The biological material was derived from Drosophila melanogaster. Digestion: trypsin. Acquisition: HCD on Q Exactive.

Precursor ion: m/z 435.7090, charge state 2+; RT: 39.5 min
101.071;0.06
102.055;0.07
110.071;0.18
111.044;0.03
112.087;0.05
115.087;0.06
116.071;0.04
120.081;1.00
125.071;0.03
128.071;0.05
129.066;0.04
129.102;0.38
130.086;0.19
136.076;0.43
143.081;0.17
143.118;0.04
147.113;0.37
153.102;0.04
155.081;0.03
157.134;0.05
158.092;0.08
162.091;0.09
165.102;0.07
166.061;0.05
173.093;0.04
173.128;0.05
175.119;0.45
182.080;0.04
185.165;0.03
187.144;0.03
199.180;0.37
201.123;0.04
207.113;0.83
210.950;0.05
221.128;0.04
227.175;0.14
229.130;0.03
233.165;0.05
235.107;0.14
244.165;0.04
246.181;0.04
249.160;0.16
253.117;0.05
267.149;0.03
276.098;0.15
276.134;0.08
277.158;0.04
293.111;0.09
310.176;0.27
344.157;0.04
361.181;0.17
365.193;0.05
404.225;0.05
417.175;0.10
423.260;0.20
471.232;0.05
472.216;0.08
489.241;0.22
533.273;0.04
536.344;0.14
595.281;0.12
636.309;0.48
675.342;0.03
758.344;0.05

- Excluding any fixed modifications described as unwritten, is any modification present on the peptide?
  No modifications to list.

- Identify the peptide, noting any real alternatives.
  #1 SFFQADR, 90%

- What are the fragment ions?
  imm(Q): 101.071
imm(R-NH3): 112.087
imm(F): 120.081
y1-NH3: 158.092
y1: 175.119
a2: 207.113
b2: 235.107
int FQ: 276.134
y3-NH3: 344.157
y3: 361.181
y4-H2O: 471.232
y4-NH3: 472.216
y4: 489.241
y5: 636.309

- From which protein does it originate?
  Eukaryotic translation initiation factor 2A (eIF2A, Q9VNX8), residues 233 to 239.